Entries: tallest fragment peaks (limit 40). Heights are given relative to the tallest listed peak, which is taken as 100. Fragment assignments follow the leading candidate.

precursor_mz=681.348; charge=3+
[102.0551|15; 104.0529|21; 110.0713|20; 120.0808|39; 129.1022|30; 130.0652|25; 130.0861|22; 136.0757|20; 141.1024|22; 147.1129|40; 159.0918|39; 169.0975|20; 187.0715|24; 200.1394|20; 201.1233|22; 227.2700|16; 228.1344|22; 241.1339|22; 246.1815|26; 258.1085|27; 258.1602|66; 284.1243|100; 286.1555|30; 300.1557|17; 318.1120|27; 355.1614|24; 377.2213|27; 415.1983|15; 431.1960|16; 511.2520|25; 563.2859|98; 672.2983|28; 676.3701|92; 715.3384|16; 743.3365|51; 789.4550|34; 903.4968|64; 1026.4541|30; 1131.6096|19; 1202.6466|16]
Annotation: y_1 +K = 147.1129; y_2 +V = 246.1815; y_3 +M = 377.2213; y_5 +GE = 563.2859; y_6 +L = 676.3701; y_7 +L = 789.4550; y_8 +N = 903.4968; y_10 +DI = 1131.6096; y_11 +A = 1202.6466; b_2 +WV = 286.1555; b_3 +E = 415.1983; b_6 +AGE = 672.2983; b_7 +A = 743.3365; b_10 +PAD = 1026.4541; y_1-H2O = 129.1022; y_1-NH3 = 130.0861; a_2 = 258.1602; a_7 = 715.3384; AP-CO internal = 141.1024; AP internal = 169.0975; GE internal = 187.0715; IN-CO internal = 200.1394; IN internal = 228.1344; EAG internal = 258.1085; PAD internal = 284.1243; VEA internal = 300.1557; GEM internal = 318.1120; GEAP internal = 355.1614; LGEM internal = 431.1960; PADIN internal = 511.2520; imm E = 102.0551; imm M = 104.0529; imm W = 159.0918
ID: WVEAGEAPADINLLGEMVK
How sure: secure, 99%
Mods: none; Matched intensity: 87%; Observed mass: 2041.022 Da; Stretches of unproven order: W1-V2, A4-E6, G15-E16

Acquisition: Digestion enzyme: trypsin. Frag. method: HCD.